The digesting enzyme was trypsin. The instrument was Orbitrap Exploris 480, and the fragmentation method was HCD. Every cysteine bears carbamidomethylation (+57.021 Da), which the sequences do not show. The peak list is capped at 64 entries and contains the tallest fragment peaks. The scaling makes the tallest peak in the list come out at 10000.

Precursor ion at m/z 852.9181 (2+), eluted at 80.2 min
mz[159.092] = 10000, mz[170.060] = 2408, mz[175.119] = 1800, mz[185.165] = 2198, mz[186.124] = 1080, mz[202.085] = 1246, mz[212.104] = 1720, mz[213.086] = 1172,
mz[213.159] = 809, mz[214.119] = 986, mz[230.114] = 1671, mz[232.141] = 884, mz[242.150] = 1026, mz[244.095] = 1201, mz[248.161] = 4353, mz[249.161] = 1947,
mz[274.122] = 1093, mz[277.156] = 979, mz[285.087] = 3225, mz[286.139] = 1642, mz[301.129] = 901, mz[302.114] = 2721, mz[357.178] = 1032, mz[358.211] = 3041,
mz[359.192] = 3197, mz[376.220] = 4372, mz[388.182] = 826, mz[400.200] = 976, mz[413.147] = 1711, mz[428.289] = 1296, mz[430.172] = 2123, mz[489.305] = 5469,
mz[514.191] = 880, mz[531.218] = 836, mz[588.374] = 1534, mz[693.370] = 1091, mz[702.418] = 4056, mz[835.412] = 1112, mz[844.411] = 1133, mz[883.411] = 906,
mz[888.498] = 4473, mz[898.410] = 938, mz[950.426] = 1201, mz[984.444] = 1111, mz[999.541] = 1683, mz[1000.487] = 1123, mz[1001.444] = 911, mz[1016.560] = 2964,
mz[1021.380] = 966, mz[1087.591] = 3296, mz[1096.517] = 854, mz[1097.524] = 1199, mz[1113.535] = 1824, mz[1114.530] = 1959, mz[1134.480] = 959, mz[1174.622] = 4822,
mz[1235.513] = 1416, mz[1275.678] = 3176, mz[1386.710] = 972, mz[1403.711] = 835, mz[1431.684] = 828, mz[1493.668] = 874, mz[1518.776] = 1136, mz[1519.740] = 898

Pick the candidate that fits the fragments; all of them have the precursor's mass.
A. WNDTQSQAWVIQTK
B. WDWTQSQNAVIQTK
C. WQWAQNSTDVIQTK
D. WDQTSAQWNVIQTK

The answer is D, WDQTSAQWNVIQTK.

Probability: 99%
Fragment annotation:
159.092,W immonium
185.165,internal-VI-28
186.124,internal-NV-28
212.104,internal-QT-18
213.159,internal-VI
214.119,internal-NV
230.114,internal-QT
242.150,internal-IQ
244.095,internal-DQ
248.161,y2
274.122,a2
301.129,internal-WN
302.114,b2
358.211,y3-18
359.192,y3-17
376.220,y3
388.182,internal-QTSA
400.200,internal-WNV
413.147,b3-17
430.172,b3
489.305,y4
514.191,b4-17
531.218,b4
588.374,y5
693.370,y12-18^2+
702.418,y6
844.411,parent-17^2+
888.498,y7
999.541,y8-17
1016.560,y8
1087.591,y9
1174.622,y10
1275.678,y11
1386.710,y12-17
1403.711,y12
1518.776,y13
Looks chimeric with: DGLALTLDDENSNDGR/2 at m/z 852.89, with y1 175.119, y2 232.141, b3 286.139, b4 357.178, y9 1021.380, y11 1235.513